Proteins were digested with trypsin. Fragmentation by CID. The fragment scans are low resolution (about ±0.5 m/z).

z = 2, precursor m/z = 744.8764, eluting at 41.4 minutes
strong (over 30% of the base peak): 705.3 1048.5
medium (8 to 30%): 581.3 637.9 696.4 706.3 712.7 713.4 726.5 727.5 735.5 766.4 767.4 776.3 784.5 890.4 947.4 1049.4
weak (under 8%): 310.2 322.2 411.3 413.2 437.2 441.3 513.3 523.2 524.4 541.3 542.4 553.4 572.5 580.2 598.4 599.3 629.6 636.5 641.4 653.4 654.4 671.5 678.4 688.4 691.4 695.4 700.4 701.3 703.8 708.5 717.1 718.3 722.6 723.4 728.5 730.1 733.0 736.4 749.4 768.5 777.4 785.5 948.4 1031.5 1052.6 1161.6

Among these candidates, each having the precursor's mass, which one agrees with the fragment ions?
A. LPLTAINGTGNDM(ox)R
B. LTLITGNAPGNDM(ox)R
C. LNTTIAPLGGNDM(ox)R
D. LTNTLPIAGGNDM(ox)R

Option B.

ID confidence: 0.99
Ion assignments:
* 310.2 = b3-H2O
* 322.2 = y2
* 413.2 = a4
* 437.2 = y3
* 441.3 = b4
* 524.4 = b5-H2O
* 581.3 = b6-H2O or y11^2+
* 599.3 = b6
* 637.9 = y12^2+
* 695.4 = b7-H2O
* 696.4 = b7-NH3
* 705.3 = y6
* 706.3 = y6 iso1
* 713.4 = b7
* 766.4 = b8-H2O
* 767.4 = b8-NH3
* 768.5 = b8-NH3 iso1
* 776.3 = y7
* 777.4 = y7 iso1
* 784.5 = b8
* 785.5 = b8 iso1
* 890.4 = y8
* 947.4 = y9
* 948.4 = y9 iso1
* 1031.5 = y10-NH3
* 1048.5 = y10
* 1049.4 = y10 iso1
* 1052.6 = b11
* 1161.6 = y11